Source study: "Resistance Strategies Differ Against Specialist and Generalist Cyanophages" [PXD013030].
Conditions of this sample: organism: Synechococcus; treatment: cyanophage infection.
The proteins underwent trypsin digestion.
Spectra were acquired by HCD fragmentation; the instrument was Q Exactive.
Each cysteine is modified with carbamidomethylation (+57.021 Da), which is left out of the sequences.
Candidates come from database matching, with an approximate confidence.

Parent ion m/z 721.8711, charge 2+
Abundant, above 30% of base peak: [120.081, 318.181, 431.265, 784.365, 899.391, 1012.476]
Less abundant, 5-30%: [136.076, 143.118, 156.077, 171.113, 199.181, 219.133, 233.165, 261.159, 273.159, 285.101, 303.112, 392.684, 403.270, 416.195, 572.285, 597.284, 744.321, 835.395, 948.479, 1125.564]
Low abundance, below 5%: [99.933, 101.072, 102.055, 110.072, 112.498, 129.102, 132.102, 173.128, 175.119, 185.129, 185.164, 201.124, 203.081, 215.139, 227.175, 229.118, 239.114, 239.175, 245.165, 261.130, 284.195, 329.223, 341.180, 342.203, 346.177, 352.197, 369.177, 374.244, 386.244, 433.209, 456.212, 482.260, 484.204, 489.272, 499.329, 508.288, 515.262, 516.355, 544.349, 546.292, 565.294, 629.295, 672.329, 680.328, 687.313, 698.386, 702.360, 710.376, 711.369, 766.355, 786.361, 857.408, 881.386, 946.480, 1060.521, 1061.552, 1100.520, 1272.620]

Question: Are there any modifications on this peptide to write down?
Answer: Yes. To report: oxidation on M12.

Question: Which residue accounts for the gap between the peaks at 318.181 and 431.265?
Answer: The difference is 113.084, which corresponds to leucine or isoleucine (L/I), residue mass 113.084.

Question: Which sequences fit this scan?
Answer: GLFIIDPDGVIM[+15.9949]H, probability 99%

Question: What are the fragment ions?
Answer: 110.072: Imm-H, 120.081: Imm-F, 143.118: a2, 156.077: y1, 171.113: b2, 199.181: II-CO internal, 201.124: ID-CO internal, 227.175: II internal, 229.118: ID internal, 233.165: LF-CO internal, 239.114: y2-CH4SO, 261.159: LF internal, 285.101: y2-H2O, 303.112: y2, 318.181: b3, 342.203: IID internal, 352.197: y3-CH4SO, 369.177: PDGV internal, 374.244: LFI internal, 392.684: y7(2+), 403.270: a4, 416.195: y3, 431.265: b4, 482.260: PDGVI internal, 489.272: FIID internal, 508.288: y5-CH4SO, 515.262: y4, 516.355: a5, 544.349: b5, 572.285: y5, 629.295: PDGVIM[+15.9949] internal, 687.313: y6, 766.355: y7-H2O, 784.365: y7, 835.395: y8-CH4SO, 881.386: y8-H2O, 899.391: y8, 948.479: y9-CH4SO, 1012.476: y9, 1125.564: y10, 1272.620: y11

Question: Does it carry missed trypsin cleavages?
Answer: Count: 0.